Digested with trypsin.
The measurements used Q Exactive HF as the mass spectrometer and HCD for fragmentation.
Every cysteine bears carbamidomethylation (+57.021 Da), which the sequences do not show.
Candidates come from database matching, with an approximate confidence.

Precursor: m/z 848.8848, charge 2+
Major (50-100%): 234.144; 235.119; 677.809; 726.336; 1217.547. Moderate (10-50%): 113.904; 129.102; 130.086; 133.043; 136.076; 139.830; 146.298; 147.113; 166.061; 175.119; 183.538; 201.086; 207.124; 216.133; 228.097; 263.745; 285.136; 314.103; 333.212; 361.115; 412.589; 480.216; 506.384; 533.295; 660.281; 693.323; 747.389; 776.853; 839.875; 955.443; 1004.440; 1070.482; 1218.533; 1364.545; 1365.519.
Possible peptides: {"GSTPHFDYVCAEVSK": "99%"}
PTMs: only the fixed ones; Elemental formula: C74H109N19O25S; Theoretical neutral mass: 1695.7563 Da; Share of listed intensity explained: 82%; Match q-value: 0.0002; Observed mass: 1695.755 Da; Order not fixed by the main ion series: G1-S2, Y8-V9, A11-E12
Marked peaks: 234.144 y2, 726.336 y12^2, 235.119 internal-PH, 1217.547 y10, 677.809 y11^2, 1070.482 y9, 129.102 y1-H2O, 1004.440 b9, 147.113 y1, 333.212 y3, 361.115 internal-CAE, 207.124 internal-PH-CO, 133.043 imm C(cam), 955.443 y8, 480.216 b5, 693.323 y6, 130.086 y1-NH3, 1364.545 b12, 533.295 y5, 285.136 internal-HF, 776.853 y13^2, 228.097 b3-H2O, 136.076 imm Y, 201.086 internal-AE, 216.133 y2-H2O, 839.875 parent-H2O^2, 660.281 internal-PHFDY